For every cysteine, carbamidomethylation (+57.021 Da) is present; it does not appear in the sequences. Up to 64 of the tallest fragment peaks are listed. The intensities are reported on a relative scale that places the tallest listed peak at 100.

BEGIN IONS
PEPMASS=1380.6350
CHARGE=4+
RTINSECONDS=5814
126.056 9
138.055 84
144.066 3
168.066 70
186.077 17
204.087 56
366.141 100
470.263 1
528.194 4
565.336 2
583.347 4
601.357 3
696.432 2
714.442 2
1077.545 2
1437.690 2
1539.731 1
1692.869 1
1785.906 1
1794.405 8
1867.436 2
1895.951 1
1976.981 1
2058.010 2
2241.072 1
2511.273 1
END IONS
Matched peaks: nothing assigned
Peptide: unknown
Observed mass: 5518.511 Da

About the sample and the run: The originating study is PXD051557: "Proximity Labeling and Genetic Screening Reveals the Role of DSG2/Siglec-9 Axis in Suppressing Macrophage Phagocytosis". Organism(s): Homo sapiens. Recorded for this sample: strain: A375 melanoma cell line; material: cells; extract: streptavidin enrichment of biotinylated proteins. The enzyme used for digestion was trypsin. Mass spectrometer Q Exactive, fragmentation HCD.